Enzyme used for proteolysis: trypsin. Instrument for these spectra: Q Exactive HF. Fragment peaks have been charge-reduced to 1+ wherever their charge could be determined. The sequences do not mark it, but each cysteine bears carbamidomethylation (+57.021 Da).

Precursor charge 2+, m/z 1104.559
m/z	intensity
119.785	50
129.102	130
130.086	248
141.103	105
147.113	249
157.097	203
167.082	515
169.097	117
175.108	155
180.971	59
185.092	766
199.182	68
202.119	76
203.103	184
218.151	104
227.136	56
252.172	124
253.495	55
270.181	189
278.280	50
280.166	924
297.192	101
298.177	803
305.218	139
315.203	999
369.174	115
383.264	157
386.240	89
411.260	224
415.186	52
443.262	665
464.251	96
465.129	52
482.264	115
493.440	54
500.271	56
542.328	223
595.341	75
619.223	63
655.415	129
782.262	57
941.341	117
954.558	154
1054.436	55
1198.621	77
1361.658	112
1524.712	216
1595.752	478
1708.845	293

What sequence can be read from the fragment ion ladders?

Converting the precursor at m/z 1104.559 (2+) to neutral mass gives 2207.103 Da.

y-ion ladder, read starting at the C-terminus, from H2O plus a proton (19.018):
y1 147.113: +128.095 = K
y2 218.151: +71.038 = A
y3 315.203: +97.052 = P
y4 386.240: +71.037 = A
y5 443.262: +57.022 = G
y6 542.328: +99.066 = V
y7 655.415: +113.087 = L/I
y(n) 954.558: +299.143 = a gap, left open
y(n) 1198.621: +244.063 = tentatively D + E, order unknown
y(n) 1361.658: +163.037 = M(+31.99)
y(n) 1524.712: +163.054 = Y
y(n) 1595.752: +71.040 = A
y(n) 1708.845: +113.093 = L/I
Gap between the last y ion and the whole peptide (MH+): 499.27 = a gap, left open

Here is the b series, read from the N-terminus and starting from a proton (1.007):
b2 203.103: +202.096 = tentatively A + M, or T + T, order unknown
b(n) 500.271: +297.168 = a gap, left open

So far the sequence reads {202.096}{297.168}LAYM[+31.9898]{244.063}{299.143}LVGAPAK, with masses in place of the unread parts. Leu and Ile weigh the same, so both are written L.

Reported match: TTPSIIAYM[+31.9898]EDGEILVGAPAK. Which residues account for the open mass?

TT accounts for the 202.096 gap (calc. 202.095).
PSI accounts for the 297.168 gap (calc. 297.169).
ED accounts for the 244.063 gap (calc. 244.070).
GEI accounts for the 299.143 gap (calc. 299.148).
The peptide's calculated mass is 2207.103 Da.

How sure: probable
Explained peaks: {"y1-H2O": 129.102, "y1-NH3": 130.086, "internal AP-CO": 141.103, "y1": 147.113, "internal VG": 157.097, "internal AP": 169.097, "a2": 175.108, "b2-H2O": 185.092, "b2": 203.103, "y2": 218.151, "internal LVG": 270.181, "y3-H2O": 297.192, "y3-NH3": 298.177, "y3": 315.203, "b4-H2O": 369.174, "internal ILVG": 383.264, "y4": 386.240, "internal PSII": 411.260, "y5": 443.262, "internal M[+31.9898]EDG": 465.129, "b5-H2O": 482.264, "b5": 500.271, "y6": 542.328, "b6-H2O": 595.341, "y7": 655.415, "y10": 954.558, "y12": 1198.621, "y13": 1361.658, "y14": 1524.712, "y15": 1595.752, "y16": 1708.845}